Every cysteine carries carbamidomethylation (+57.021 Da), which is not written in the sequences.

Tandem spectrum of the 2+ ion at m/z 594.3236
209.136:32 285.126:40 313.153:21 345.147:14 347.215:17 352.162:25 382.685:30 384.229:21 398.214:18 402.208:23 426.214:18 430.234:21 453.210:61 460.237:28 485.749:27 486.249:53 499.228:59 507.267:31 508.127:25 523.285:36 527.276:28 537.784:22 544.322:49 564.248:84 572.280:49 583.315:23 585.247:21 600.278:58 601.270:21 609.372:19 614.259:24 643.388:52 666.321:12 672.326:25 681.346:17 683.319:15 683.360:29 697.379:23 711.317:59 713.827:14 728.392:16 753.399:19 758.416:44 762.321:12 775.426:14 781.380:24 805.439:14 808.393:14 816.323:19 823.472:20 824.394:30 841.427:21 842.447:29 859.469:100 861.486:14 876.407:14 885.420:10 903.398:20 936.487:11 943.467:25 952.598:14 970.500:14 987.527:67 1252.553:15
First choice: TVQTDVHFLK, probability 0.99
Molecular formula: C54H86N14O16 | Error: -1.7 ppm | Matched intensity: 34% | Bonds covered: 6 of 9 | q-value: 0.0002 | Order not fixed by the main ion series: T1-V2, F8-K10
Explained peaks: 859.469 (y7) | 987.527 (y8) | 453.210 (TDVH internal) | 499.228 (DVHF internal) | 643.388 (y5) | 544.322 (y4) | 758.416 (y6) | 382.685 (b7-NH3²⁺) | 842.447 (y7-NH3) | 485.749 (y8-NH3²⁺) | 352.162 (DVH internal) | 781.380 (b7) | 430.234 (b4) | 398.214 (HFL internal) | 970.500 (y8-NH3)

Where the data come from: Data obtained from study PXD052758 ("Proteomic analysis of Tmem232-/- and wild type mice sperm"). Sample from Mus musculus. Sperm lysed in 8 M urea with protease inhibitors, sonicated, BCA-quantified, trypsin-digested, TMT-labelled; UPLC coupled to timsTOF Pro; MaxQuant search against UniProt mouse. Conditions of this sample: material: sperm from caudal epididymis; time: 8 weeks old; multiplexed genotypes: Tmem232 knockout and wild type. Proteins were cut into peptides with trypsin. Measured on timsTOF Pro. Fragment peaks have been charge-reduced to 1+ wherever their charge could be determined.